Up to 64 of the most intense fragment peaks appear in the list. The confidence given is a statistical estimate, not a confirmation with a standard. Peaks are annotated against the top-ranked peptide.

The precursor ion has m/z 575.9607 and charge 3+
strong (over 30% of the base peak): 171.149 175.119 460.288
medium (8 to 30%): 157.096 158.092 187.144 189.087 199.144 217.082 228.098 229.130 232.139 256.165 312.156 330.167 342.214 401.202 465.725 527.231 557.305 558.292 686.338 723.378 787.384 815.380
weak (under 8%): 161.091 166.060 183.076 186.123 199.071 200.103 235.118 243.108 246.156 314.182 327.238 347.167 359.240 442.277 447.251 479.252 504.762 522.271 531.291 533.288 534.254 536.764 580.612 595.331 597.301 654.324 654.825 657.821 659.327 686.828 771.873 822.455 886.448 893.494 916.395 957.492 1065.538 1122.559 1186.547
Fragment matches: 175.12 y1; 171.15 a2; 256.17 b3; 199.14 b2; 330.17 y5^2; 158.09 y1-NH3; 787.38 y6; 479.25 y8^2; 659.33 y5; 1122.56 y11-CH4SO; 822.46 y7-CH4SO; 886.45 y7; 893.49 y8-CH4SO; 595.33 y5-CH4SO; 522.27 y4; 1065.54 y10-CH4SO; 957.49 y8; 657.82 y13^2; 447.25 y8-CH4SO^2; 1186.55 y11; 504.76 y9-CH4SO^2; 536.76 y9^2; 243.11 internal GGAG
Potential peptides:
1) VVGVGGAGGN(+0.98)AVQHM(+15.99)ISR, good, 95%
Elemental formula: C71H120N24O24S | Monoisotopic mass: 1724.8628 Da | Intensity explained: 38% | Backbone bonds with an ion: 11 of 17 | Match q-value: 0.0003 | Protein: Cell division protein FtsZ (ftsZ, Q1LIN1) | Position in protein: 18-35 | Taxon: Cupriavidus metallidurans | Neutral mass: 1724.860 Da

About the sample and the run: Taxon: Cupriavidus metallidurans CH34. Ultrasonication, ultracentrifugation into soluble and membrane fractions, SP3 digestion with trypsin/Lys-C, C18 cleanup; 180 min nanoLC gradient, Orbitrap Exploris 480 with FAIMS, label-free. Experimental condition: medium: Tris-buffered mineral salt medium with sodium gluconate. The sample was digested using trypsin. The instrument in this experiment was Orbitrap Exploris 480; ions were fragmented by HCD.